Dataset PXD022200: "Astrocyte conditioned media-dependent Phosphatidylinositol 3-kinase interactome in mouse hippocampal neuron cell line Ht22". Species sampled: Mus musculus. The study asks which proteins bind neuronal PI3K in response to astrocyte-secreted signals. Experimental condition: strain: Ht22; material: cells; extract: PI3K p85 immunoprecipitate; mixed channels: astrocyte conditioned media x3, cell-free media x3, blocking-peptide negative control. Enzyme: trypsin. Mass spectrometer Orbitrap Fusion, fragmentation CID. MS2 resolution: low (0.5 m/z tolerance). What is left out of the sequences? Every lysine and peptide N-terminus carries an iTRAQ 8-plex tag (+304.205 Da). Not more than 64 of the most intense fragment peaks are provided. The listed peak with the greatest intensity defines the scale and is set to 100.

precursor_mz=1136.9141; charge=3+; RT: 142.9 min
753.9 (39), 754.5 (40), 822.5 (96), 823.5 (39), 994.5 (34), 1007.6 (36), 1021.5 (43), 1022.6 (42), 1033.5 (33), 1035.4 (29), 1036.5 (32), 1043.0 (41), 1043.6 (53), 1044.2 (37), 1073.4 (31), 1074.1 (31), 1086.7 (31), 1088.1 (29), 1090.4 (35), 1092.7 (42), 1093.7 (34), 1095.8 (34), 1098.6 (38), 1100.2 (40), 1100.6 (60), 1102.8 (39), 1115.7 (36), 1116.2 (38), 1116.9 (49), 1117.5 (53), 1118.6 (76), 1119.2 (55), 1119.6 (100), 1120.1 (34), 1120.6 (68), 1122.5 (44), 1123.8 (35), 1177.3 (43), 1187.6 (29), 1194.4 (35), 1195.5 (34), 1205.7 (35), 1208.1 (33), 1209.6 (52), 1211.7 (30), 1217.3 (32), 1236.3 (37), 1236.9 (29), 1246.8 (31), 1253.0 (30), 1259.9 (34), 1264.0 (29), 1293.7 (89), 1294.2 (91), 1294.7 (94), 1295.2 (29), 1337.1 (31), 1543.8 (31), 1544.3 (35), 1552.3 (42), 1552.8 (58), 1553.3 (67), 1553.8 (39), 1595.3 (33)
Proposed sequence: SGPFGQIFRPDN[Deamidated]FVFGQSGAGN[Deamidated]NWAK - 0.30; or SGPFGQIFRPDNFVFGQ[Deamidated]SGAGN[Deamidated]NWAK - 0.15; or SGPFGQIFRPDNFVFGQSGAGN[Deamidated]NWAK isolated at M+1 - 0.15; or SGPFGQ[Deamidated]IFRPDNFVFGQSGAGN[Deamidated]NWAK - 0.15
Measured neutral mass: 3407.720 Da
Identified fragments (best match): y(4) 822.5, y(6) 994.5, y(8) 1122.5, b(9) 1294.7, b(16)++ 1036.5, b(17)++ 1100.6, b(20)++ 1208.1, b(21)++ 1236.9, b(22)++ 1294.2, y(9) or y(19)++ 1209.6, y(4) 13C 823.5